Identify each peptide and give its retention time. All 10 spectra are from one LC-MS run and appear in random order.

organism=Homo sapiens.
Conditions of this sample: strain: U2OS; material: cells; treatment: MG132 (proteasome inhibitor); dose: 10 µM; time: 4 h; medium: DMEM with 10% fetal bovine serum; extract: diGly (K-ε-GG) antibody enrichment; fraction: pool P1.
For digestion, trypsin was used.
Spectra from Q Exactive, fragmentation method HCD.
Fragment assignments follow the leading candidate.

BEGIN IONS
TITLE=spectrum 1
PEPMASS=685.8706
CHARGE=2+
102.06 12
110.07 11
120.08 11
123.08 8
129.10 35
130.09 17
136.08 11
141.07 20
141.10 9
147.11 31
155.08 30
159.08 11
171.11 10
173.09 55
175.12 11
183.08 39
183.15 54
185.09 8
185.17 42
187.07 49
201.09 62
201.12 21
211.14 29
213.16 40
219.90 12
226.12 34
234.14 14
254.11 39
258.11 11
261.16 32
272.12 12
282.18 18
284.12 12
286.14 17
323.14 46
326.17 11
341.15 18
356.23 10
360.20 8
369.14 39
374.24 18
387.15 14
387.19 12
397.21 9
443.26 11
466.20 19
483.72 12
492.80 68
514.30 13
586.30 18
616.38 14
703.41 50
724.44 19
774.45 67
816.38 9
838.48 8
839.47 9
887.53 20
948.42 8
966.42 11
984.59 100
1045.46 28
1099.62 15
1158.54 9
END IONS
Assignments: y1 at 147.11; y2 at 261.16; y3 at 374.24; y4 at 616.38; y5 at 703.41; y6 at 774.45; y7 at 887.53; y8 at 984.59; y8^2 at 492.80; y9 at 1099.62; b2 at 201.09; b3 at 272.12; b4 at 387.15; y1-H2O at 129.10; y1-NH3 at 130.09; y3-H2O at 356.23; b2-H2O at 183.08; b3-H2O at 254.11; b4-H2O at 369.14; b5-H2O at 466.20; a1 at 102.06; a2 at 173.09; internal AS-H2O at 141.07; internal AS at 159.08; internal PL-CO at 183.15; internal AD at 187.07; internal PL at 211.14; internal AAD at 258.11; internal PLA at 282.18; internal ADP at 284.12; internal DPL at 326.17; internal ADPL at 397.21; internal SK[GG]L at 443.26; internal LASK[GG] at 514.30; internal PLASK[GG]L at 724.44
Sequence: EAADPLASK[GG]LNK, probability 99%
RT: 42.8 min

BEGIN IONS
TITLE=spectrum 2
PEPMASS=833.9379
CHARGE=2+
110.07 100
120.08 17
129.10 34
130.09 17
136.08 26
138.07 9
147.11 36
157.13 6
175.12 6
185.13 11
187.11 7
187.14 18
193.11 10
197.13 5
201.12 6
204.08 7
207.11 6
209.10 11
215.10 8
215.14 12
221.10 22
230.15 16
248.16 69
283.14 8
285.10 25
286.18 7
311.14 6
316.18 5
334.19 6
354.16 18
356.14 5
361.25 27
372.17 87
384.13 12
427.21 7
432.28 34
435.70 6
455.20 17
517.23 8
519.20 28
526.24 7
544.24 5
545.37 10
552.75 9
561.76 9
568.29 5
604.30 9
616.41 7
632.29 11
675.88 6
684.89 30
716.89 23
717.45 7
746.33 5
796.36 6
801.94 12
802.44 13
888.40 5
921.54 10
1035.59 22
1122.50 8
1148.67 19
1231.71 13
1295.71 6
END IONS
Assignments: y1 at 147.11; y2 at 248.16; y3 at 361.25; y4 at 432.28; y5 at 545.37; y6 at 616.41; y7 at 717.45; y9 at 921.54; y10 at 1035.59; y11 at 1148.67; y12 at 1295.71; y13^2 at 716.89; b3 at 372.17; b4 at 519.20; b5 at 632.29; b6 at 746.33; b9^2 at 526.24; b10 at 1122.50; b10^2 at 561.76; y1-H2O at 129.10; y1-NH3 at 130.09; y2-H2O at 230.15; y12-CH4SO at 1231.71; y13-CH4SO^2 at 684.89; b3-H2O at 354.16; b4-CH4SO at 455.20; b5-CH4SO at 568.29; b9-H2O^2 at 517.23; b10-H2O^2 at 552.75; a2 at 207.11; parent-CH4SO^2 at 801.94; internal AL-CO at 157.13; internal AL at 185.13; internal LT-CO at 187.14; internal LT-H2O at 197.13; internal AH at 209.10; internal LT at 215.14; internal HM[Oxidation] at 285.10; internal TAL at 286.18; internal AHM[Oxidation] at 356.14; Imm-H at 110.07; Imm-F at 120.08; Imm-Y at 136.08; parent-CH4SO^2 13C at 802.44
Sequence: YAHM[Oxidation]INGFTALALTK, probability 99%
RT: 73.2 min

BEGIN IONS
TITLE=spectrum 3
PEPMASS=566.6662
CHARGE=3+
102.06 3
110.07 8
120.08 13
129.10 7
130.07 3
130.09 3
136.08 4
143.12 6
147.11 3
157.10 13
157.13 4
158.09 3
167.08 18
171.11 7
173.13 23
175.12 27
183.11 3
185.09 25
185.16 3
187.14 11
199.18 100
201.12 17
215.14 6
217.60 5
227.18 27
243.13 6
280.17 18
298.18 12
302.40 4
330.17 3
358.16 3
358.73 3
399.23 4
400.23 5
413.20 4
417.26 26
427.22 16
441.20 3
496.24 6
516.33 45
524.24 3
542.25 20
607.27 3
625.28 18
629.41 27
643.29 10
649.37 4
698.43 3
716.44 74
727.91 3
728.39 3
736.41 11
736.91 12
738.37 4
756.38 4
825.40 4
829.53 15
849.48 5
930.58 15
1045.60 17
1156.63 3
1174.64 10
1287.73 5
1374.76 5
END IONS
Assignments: y1 at 175.12; y2 at 417.26; y3 at 516.33; y4 at 629.41; y5 at 716.44; y5^2 at 358.73; y6 at 829.53; y7 at 930.58; y8 at 1045.60; y9 at 1174.64; y10 at 1287.73; y11 at 1374.76; y12^2 at 736.41; b2 at 227.18; y1-NH3 at 158.09; y2-NH3 at 400.23; y5-H2O at 698.43; y9-H2O at 1156.63; a2 at 199.18; internal PS-CO at 157.10; internal PS-H2O at 167.08; internal SL-CO at 173.13; internal SL-H2O at 183.11; internal PS at 185.09; internal TL-CO at 187.14; internal SL at 201.12; internal TL at 215.14; internal LE at 243.13; internal LPS-H2O at 280.17; internal LPS at 298.18; internal SLE at 330.17; internal LED at 358.16; internal PSLE at 427.22; internal PSLED at 542.25; internal PSLEDT at 643.29; Imm-E at 102.06; y12^2 13C at 736.91
Sequence: ILPSLEDTLSLVK[GG]R, probability 99%
RT: 81.7 min

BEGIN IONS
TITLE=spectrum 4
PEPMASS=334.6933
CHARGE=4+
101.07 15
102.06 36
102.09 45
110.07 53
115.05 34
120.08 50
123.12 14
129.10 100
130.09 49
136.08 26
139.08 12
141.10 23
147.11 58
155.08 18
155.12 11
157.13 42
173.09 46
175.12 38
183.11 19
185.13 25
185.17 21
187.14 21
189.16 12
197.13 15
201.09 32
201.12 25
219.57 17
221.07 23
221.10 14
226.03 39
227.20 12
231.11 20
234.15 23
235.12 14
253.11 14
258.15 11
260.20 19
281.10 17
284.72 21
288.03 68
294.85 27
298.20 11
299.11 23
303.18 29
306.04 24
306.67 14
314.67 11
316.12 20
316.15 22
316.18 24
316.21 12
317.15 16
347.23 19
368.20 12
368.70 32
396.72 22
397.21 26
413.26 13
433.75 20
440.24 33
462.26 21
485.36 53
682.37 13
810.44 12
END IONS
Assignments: y1 at 175.12; y2 at 303.18; y3 at 440.24; y4 at 682.37; y5 at 810.44; y6^2 at 462.26; b2 at 185.13; y5-NH3^2 at 397.21; a2 at 157.13; Imm-Q at 101.07; Imm-E at 102.06; Imm-H at 110.07
Sequence: LAEVIQK[GG]HQR, probability 99%
RT: 21.4 min

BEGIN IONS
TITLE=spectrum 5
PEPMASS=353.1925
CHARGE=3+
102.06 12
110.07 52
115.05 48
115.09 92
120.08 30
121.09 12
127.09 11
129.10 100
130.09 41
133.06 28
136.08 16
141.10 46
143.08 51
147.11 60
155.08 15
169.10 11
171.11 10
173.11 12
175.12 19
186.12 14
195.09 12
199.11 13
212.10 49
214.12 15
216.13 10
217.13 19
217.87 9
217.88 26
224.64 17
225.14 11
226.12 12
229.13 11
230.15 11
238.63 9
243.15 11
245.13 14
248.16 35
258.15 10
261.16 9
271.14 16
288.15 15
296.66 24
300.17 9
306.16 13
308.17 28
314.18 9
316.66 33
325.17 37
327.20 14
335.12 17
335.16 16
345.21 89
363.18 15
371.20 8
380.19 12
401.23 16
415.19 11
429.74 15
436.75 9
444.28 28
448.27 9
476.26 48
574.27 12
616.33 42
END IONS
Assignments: y1 at 147.11; y2 at 248.16; y3 at 345.21; y3^2 at 173.11; y4 at 444.28; y6 at 616.33; y7^2 at 429.74; b2 at 143.08; y1-H2O at 129.10; y1-NH3 at 130.09; y2-H2O at 230.15; y3-H2O at 327.20; a2 at 115.09; internal AGK[GG] at 371.20; internal K[GG]GD at 415.19
Sequence: AAGK[GG]GDVPTK, probability 99%
RT: 13.6 min

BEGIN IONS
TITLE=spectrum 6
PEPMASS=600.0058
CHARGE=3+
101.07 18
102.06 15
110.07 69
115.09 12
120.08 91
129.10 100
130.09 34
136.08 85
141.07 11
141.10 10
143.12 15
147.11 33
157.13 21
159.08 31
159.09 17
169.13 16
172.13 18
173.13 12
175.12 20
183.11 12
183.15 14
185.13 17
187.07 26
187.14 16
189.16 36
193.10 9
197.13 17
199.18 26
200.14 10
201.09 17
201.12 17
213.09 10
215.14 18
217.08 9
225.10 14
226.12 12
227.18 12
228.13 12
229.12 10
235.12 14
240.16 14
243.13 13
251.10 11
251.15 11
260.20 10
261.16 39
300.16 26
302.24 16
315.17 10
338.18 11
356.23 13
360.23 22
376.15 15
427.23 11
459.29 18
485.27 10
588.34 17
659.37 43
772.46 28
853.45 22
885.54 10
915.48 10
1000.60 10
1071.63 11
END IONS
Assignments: y1 at 147.11; y2 at 261.16; y3 at 360.23; y4 at 459.29; y5 at 588.34; y6 at 659.37; y7 at 772.46; y8 at 885.54; b2 at 187.07; b3 at 300.16; y1-H2O at 129.10; y1-NH3 at 130.09; a2 at 159.08; internal EK[GG]I at 485.27; Imm-E at 102.06
Sequence: DAIEEK[GG]IIIAEVVNK, probability 99%
RT: 79.8 min

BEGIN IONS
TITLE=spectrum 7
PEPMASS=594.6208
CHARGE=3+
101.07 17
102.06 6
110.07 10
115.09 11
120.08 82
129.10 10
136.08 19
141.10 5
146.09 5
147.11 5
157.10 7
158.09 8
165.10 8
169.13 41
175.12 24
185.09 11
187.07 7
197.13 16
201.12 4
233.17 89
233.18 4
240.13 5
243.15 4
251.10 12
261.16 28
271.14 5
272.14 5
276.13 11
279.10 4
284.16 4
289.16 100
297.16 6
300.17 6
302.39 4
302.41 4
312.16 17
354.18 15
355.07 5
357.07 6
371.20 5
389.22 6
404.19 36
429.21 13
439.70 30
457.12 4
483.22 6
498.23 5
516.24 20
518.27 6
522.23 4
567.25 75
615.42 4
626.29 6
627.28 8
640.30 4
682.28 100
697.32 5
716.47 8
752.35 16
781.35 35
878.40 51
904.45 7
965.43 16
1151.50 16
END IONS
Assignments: y1 at 175.12; y3 at 289.16; y4 at 404.19; y5 at 567.25; y6 at 682.28; y7 at 781.35; y8 at 878.40; y8^2 at 439.70; y9 at 965.43; y9^2 at 483.22; y11 at 1151.50; y12^2 at 697.32; b2 at 261.16; b3 at 389.22; b7 at 904.45; y1-NH3 at 158.09; y3-NH3 at 272.14; y13-H2O^2 at 752.35; a2 at 233.17; internal SP-CO at 157.10; internal PV-CO at 169.13; internal SP at 185.09; internal GE at 187.07; internal PV at 197.13; internal DY-CO at 251.10; internal FQ at 276.13; internal DY at 279.10; internal SPV at 284.16; internal K[GG]G at 300.17; internal PVD at 312.16; internal QK[GG] at 371.20; internal K[GG]GE at 429.21; internal K[GG]GES at 516.24; internal FQK[GG] at 518.27; Imm-Q at 101.07; Imm-E at 102.06; Imm-F at 120.08; Imm-Y at 136.08
Sequence: IFQK[GG]GESPVDYDGGR, probability 99%
RT: 45.7 min

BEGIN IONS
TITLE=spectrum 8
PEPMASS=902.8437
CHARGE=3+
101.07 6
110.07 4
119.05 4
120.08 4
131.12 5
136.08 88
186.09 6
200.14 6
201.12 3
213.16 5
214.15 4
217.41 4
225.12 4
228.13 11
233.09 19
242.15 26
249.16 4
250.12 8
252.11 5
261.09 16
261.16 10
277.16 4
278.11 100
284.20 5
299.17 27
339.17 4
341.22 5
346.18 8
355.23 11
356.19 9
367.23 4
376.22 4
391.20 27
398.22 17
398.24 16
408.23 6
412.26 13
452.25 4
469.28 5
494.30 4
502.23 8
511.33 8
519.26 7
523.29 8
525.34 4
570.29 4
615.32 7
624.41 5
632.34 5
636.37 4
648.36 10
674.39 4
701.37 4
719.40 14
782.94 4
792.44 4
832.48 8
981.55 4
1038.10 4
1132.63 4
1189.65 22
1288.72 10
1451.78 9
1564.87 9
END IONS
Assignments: y2 at 261.16; y3 at 398.22; y5 at 648.36; y6 at 719.40; y7 at 832.48; y10 at 1132.63; y11 at 1189.65; y12 at 1288.72; y13 at 1451.78; y14 at 1564.87; y14^2 at 782.94; y18^2 at 981.55; y19^2 at 1038.10; b2 at 278.11; b3 at 391.20; b4 at 519.26; b5 at 632.34; b2-NH3 at 261.09; b4-NH3 at 502.23; b5-NH3 at 615.32; a2 at 250.12; internal NA at 186.09; internal NL-CO at 200.14; internal LV at 213.16; internal LQ-CO at 214.15; internal NL at 228.13; internal LQ at 242.15; internal LY-CO at 249.16; internal HN at 252.11; internal LY at 277.16; internal ALV at 284.20; internal INA at 299.17; internal LIN at 341.22; internal LQL at 355.23; internal NLQ at 356.19; internal VLY at 376.22; internal NALV at 398.24; internal LINA at 412.26; internal NLQL at 469.28; Imm-Q at 101.07; Imm-H at 110.07; Imm-Y at 136.08
Sequence: YNLQLINALVLYVGTQAIAHIHNK, probability 99%
RT: 108.6 min

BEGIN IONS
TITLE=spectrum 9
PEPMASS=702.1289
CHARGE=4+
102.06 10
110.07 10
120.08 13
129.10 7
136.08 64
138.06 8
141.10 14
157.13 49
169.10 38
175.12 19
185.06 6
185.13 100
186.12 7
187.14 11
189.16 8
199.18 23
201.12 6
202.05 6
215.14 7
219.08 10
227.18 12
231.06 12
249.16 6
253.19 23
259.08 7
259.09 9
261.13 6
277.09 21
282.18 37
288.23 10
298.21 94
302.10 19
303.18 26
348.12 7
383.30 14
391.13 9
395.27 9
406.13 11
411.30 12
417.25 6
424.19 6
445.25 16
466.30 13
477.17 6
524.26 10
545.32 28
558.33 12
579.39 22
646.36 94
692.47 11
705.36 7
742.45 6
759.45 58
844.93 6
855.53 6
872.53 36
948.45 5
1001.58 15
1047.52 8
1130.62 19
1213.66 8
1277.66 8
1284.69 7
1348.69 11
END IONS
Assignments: y1 at 175.12; y2 at 303.18; y3 at 545.32; y4 at 646.36; y5 at 759.45; y6 at 872.53; y7 at 1001.58; y8 at 1130.62; y9 at 1277.66; y10 at 1348.69; b2 at 185.13; b3 at 298.21; b4 at 411.30; b6 at 579.39; b7 at 692.47; b8 at 855.53; y9-CH4SO at 1213.66; y10-CH4SO at 1284.69; a2 at 157.13; a4 at 383.30; internal PA-CO at 141.10; internal PA at 169.10; internal IT-CO at 187.14; internal LL-CO at 199.18; internal IT at 215.14; internal AM[Oxidation] at 219.08; internal LL at 227.18; internal M[Oxidation]E-H2O at 259.08; internal EE at 259.09; internal LM[Oxidation] at 261.13; internal M[Oxidation]E at 277.09; internal LPA at 282.18; internal AM[Oxidation]E at 348.12; internal M[Oxidation]EN at 391.13; internal ALLP at 395.27; internal M[Oxidation]EE at 406.13; internal YLM[Oxidation] at 424.19; internal PAIY at 445.25; internal AM[Oxidation]EE at 477.17; internal PAIYL at 558.33; internal PAIYLM[Oxidation] at 705.36; Imm-E at 102.06; Imm-Y at 136.08
Sequence: LALLPAIYLM[Oxidation]ENVAM[Oxidation]EELITK[GG]QR, probability 99%
RT: 95.1 min

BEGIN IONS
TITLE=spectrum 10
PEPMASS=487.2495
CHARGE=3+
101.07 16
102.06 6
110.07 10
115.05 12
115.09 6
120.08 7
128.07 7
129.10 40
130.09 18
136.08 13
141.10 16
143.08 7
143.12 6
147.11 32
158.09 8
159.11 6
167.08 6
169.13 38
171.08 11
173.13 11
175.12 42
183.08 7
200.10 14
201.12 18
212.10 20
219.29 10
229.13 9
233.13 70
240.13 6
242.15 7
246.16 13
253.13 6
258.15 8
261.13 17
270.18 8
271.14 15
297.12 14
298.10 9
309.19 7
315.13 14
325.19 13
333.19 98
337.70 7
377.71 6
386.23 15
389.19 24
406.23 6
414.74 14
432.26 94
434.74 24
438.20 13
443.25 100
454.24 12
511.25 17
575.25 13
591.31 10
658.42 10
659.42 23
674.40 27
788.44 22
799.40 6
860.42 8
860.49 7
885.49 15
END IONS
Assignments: y1 at 175.12; y2 at 246.16; y3 at 333.19; y4 at 432.26; y5 at 674.40; y5^2 at 337.70; y6 at 788.44; y7 at 885.49; y7^2 at 443.25; b2 at 261.13; b3 at 389.19; b5 at 575.25; y1-NH3 at 158.09; y2-NH3 at 229.13; y7-NH3^2 at 434.74; y10-H2O^2 at 591.31; b3-CH4SO at 325.19; b5-CH4SO at 511.25; a2 at 233.13; internal QA at 200.10; internal PN at 212.10; internal VSA-H2O at 240.13; internal LQ at 242.15; internal VSA at 258.15; internal QAD at 315.13; internal PNK[GG] at 454.24; Imm-Q at 101.07
Sequence: M[Oxidation]LQADPNK[GG]VSAR, probability 99%
RT: 25.4 min